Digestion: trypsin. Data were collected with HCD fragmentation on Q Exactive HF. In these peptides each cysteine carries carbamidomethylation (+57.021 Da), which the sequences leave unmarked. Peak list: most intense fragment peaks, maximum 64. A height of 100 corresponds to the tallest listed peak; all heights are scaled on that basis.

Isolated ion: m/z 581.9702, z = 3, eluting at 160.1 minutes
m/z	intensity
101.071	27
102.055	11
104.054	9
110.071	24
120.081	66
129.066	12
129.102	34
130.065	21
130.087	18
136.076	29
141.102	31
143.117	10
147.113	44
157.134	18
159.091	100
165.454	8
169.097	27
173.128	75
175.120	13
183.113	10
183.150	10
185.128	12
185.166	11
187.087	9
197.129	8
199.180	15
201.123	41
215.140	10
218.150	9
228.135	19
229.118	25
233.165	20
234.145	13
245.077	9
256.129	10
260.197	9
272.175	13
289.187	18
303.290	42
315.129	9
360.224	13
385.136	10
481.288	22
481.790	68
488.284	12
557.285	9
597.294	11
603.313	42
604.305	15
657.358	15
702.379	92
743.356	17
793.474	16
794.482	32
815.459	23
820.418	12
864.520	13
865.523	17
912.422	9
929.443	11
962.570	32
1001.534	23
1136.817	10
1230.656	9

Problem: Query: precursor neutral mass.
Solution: 1742.889 Da, which is the difference m/z − 1.00728 multiplied by 3.

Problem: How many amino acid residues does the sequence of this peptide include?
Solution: Residue count: 16.

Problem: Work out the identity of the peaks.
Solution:
m/z 147.113: y1
m/z 218.150: y2
m/z 289.187: y3
m/z 360.224: y4
m/z 488.284: y5
m/z 603.313: y6
m/z 702.379: y7
m/z 815.459: y8
m/z 1001.534: y9
m/z 229.118: b2
m/z 743.356: b7
m/z 929.443: b8
m/z 129.102: y1-H2O
m/z 130.087: y1-NH3
m/z 597.294: b6-H2O
m/z 912.422: b8-NH3
m/z 201.123: a2
m/z 315.129: internal-DQA
m/z 101.071: Q immonium
m/z 102.055: E immonium
m/z 159.091: W immonium

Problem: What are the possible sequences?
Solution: LDEGTVQWIVDQAAAK
Estimated probability: 0.99

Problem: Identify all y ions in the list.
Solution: y1, y2, y3, y4, y5, y6, y7, y8 and y9.

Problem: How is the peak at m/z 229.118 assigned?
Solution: The ion b2 gives the peak at m/z 229.118; it corresponds to the first 2 residues (LD), charge 1+.

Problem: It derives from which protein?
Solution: Myotubularin-related protein 5 (SBF1, O95248), residues 509 to 524.